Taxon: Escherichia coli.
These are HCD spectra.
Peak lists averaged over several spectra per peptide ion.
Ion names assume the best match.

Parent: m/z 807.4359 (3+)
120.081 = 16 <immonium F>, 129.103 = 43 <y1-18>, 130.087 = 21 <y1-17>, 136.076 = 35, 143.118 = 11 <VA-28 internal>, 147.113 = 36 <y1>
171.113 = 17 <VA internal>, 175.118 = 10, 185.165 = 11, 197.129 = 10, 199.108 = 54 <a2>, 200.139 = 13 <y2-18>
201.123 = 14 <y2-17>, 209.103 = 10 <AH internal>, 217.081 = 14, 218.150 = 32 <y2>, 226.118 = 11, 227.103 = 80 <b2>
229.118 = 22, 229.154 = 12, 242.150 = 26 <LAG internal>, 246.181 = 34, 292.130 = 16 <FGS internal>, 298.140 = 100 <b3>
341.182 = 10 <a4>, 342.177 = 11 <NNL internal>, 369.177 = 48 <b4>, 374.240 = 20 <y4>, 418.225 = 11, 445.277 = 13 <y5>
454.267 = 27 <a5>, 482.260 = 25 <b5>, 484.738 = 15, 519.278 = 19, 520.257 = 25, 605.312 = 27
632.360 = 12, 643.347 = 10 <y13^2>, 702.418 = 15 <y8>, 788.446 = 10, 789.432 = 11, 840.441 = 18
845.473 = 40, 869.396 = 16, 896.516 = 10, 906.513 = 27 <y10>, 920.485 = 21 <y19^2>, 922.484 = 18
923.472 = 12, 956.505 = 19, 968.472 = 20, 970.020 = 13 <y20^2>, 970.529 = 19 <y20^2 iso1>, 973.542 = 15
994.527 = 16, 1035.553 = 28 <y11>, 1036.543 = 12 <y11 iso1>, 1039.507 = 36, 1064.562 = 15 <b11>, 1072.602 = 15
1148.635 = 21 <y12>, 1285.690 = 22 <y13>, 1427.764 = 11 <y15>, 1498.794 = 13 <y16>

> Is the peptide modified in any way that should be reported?
Nope.

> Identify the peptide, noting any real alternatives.
- PEAALVNNLAAAHLEGFGSLAGVAK | confident

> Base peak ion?
The ion b3 gives the peak at m/z 298.140; it corresponds to the first 3 residues (PEA), charge 1+.

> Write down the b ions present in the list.
b2, b3, b4, b5 and b11.

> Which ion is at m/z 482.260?
What appears at m/z 482.260 is b5, namely the first 5 residues (PEAAL), charge 1+.